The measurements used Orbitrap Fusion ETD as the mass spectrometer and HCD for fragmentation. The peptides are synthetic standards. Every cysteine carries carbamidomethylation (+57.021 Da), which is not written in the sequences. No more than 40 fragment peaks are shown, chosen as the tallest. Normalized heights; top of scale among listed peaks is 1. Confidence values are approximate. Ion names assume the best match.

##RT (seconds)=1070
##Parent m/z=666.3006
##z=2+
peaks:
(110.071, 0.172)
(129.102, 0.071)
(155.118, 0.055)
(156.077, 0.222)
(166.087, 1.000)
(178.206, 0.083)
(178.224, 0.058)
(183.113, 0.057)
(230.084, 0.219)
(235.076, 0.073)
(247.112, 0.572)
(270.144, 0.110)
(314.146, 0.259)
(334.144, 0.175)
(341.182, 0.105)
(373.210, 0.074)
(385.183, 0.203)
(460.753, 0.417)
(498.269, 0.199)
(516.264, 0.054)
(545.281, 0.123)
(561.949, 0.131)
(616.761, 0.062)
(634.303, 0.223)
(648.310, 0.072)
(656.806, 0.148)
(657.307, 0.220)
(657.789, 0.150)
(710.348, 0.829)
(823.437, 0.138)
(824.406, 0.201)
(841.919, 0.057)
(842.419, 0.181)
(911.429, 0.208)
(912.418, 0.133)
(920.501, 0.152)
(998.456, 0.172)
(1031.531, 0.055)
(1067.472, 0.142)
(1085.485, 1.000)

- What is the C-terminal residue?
  H, that is, histidine.

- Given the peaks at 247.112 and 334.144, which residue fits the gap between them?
  The gap amounts to 87.032; the matching residue is serine (S) at residue mass 87.032.

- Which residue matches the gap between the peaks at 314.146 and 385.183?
  The gap amounts to 71.037; the matching residue is alanine (A) at residue mass 71.037.

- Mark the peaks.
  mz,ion
110.071,immonium H
156.077,y1
183.113,b2-CH4SO
235.076,internal-M[Oxidation]S
247.112,b2
270.144,b3-CH4SO
314.146,y3
334.144,b3
385.183,y4
498.269,y5
616.761,y12++
634.303,precursor-CH4SO++
657.789,precursor-NH3++
710.348,y7
911.429,y9
912.418,y9 13C
998.456,y10
1067.472,y11-H2O
1085.485,y11

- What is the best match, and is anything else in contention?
  VM[Oxidation]SSSNPDLAGTH
Probability: 99%
Alternatives: none close

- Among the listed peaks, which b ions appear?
  b2 and b3.

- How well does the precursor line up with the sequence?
  Theoretical m/z = 666.2984, thus error = +3.2 ppm.